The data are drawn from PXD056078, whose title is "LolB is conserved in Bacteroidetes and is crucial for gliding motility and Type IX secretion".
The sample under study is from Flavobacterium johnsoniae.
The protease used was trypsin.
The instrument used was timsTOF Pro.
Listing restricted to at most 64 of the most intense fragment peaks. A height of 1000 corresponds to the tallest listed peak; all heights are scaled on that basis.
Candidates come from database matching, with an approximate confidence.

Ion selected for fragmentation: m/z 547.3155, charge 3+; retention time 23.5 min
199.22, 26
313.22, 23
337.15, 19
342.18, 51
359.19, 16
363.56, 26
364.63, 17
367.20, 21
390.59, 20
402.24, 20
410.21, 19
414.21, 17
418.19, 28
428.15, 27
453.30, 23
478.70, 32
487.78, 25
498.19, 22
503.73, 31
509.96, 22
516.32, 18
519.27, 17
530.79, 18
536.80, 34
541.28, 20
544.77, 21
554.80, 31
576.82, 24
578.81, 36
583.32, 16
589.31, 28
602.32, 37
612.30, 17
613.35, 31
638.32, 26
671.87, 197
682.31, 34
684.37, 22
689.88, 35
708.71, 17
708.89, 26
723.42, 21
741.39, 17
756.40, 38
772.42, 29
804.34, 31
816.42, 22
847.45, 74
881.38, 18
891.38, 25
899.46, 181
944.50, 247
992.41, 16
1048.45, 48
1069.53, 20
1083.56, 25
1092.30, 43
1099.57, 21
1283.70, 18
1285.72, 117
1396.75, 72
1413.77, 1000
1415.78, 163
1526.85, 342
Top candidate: IIAGVNKPSTGSISAPK
Confidence: almost certain, 99%
Precursor error: -3.5 ppm
Share of listed intensity explained: 58%
Cleavages seen: 8 of 16
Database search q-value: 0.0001
Measured neutral mass: 1638.925 Da
Order taken from the database: V5-N6, S9-I13, S14-K17
Peak annotations:
199.22, 26 none
313.22, 23 none
337.15, 19 none
342.18, 51 AGVN internal
359.19, 16 TGSI internal
363.56, 26 none
364.63, 17 none
367.20, 21 none
390.59, 20 none
402.24, 20 y4
410.21, 19 none
414.21, 17 none
418.19, 28 none
428.15, 27 none
453.30, 23 none
478.70, 32 none
487.78, 25 none
498.19, 22 none
503.73, 31 none
509.96, 22 none
516.32, 18 none
519.27, 17 none
530.79, 18 none
536.80, 34 y11^2
541.28, 20 none
544.77, 21 none
554.80, 31 b12-NH3^2
576.82, 24 none
578.81, 36 none
583.32, 16 none
589.31, 28 none
602.32, 37 none
612.30, 17 none
613.35, 31 none
638.32, 26 none
671.87, 197 y14^2
682.31, 34 none
684.37, 22 none
689.88, 35 none
708.71, 17 none
708.89, 26 none
723.42, 21 none
741.39, 17 none
756.40, 38 none
772.42, 29 none
804.34, 31 none
816.42, 22 none
847.45, 74 y9
881.38, 18 none
891.38, 25 none
899.46, 181 none
944.50, 247 y10
992.41, 16 none
1048.45, 48 none
1069.53, 20 none
1083.56, 25 none
1092.30, 43 none
1099.57, 21 none
1283.70, 18 none
1285.72, 117 y13
1396.75, 72 y15-NH3
1413.77, 1000 y15
1415.78, 163 none
1526.85, 342 y16